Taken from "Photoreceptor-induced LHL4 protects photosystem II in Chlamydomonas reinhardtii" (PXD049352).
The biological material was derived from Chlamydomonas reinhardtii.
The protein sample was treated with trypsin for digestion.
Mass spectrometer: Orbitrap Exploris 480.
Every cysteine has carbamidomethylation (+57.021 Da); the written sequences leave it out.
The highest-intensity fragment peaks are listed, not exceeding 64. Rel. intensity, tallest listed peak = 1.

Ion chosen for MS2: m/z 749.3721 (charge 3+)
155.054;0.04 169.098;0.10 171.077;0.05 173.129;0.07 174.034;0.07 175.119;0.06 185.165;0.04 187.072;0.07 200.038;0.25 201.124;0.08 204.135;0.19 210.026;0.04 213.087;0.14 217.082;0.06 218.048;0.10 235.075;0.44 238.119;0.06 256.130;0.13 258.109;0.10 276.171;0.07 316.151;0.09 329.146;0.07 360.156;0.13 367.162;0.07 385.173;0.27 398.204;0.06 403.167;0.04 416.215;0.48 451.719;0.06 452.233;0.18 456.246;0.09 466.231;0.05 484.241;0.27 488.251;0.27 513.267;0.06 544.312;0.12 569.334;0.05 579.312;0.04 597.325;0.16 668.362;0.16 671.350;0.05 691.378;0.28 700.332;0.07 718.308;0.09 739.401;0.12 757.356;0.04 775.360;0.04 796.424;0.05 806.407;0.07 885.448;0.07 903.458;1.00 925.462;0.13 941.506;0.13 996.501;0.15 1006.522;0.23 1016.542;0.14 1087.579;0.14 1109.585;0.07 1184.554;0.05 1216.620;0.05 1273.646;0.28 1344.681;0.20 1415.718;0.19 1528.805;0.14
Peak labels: 169.098 = PA internal | 171.077 = b2-CH4SO+ | 187.072 = GE internal | 204.135 = y2+ | 213.087 = PD internal | 217.082 = SE internal | 235.075 = b2+ | 238.119 = PAS-H2O internal | 256.130 = PAS internal | 258.109 = AGE internal | 276.171 = FK internal | 316.151 = SEV internal | 329.146 = AAGE internal | 360.156 = PDF internal | 385.173 = PASE internal | 398.204 = y4-H2O+ | 403.167 = b4+ | 416.215 = y4+ | 452.233 = y8++ | 484.241 = PASEV internal | 488.251 = PDFK internal | 544.312 = y5+ | 597.325 = PASEVL internal | 671.350 = y20+++ | 691.378 = y6+ | 700.332 = PDFKPD internal | 718.308 = b7+ | 806.407 = y7+ | 885.448 = y8-H2O+ | 903.458 = y8+ | 1006.522 = y20++ | 1016.542 = y9+ | 1087.579 = y10+ | 1216.620 = y11+ | 1273.646 = y12+ | 1344.681 = y13+ | 1415.718 = y14+ | 1528.805 = y15+
Suggested sequence: SM[Oxidation]PASEVLAAGEALPDFKPDGK
Confidence: 0.99
Lower-ranked matches: nothing close
Modified residues: oxidation on M2 | Chemical formula: C98H156N24O34S | Matched intensity: 75% | Protein match: Uncharacterized protein (CHLRE_12g490500v5, A8ILP2) | Location: 166-187